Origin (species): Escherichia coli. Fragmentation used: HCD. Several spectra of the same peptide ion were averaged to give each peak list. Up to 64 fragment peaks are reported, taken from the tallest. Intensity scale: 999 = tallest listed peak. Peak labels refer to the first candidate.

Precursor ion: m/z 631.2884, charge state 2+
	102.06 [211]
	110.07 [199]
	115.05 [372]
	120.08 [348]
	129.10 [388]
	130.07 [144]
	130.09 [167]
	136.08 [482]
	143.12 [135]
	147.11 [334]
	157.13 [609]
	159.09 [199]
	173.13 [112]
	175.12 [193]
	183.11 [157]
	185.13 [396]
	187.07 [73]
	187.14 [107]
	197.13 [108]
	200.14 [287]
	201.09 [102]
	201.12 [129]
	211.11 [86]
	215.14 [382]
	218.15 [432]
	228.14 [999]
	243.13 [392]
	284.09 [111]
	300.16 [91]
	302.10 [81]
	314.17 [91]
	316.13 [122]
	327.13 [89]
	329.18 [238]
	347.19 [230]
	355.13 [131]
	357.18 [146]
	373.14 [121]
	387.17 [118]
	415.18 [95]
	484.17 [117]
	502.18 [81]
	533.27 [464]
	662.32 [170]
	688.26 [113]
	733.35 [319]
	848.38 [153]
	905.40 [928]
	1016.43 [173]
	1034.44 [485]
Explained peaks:
| m/z | ion |
|---|---|
| 228.14 | b2 |
| 905.40 | y8 |
| 1034.44 | y9 |
| 533.27 | y4 |
| 218.15 | y2 |
| 243.13 | internal LE |
| 129.10 | y1-H2O |
| 215.14 | internal LE-CO |
| 115.05 | b1 |
| 147.11 | y1 |
| 733.35 | y6 |
| 200.14 | a2 |
| 329.18 | a3 |
| 347.19 | y3 |
| 102.06 | imm E |
| 159.09 | imm W |
| 1016.43 | y9-H2O |
| 662.32 | y5 |
| 130.09 | y1-NH3 |
| 848.38 | y7 |
| 357.18 | b3 |
| 201.12 | y2-NH3 |
| 316.13 | internal EW |
| 373.14 | internal EGDA |
| 387.17 | internal AEW |
| 284.09 | internal EGD-H2O |
| 201.09 | internal AE |
| 415.18 | internal LEGD |
| 300.16 | internal LEG |
| 302.10 | internal EGD |
| 187.07 | internal EG |
Putative peptide: [+43.0058]-ALEGDAEWEAK
Certainty: very high, 99%
Share of listed intensity explained: 70%
Residues whose order the peaks leave open: none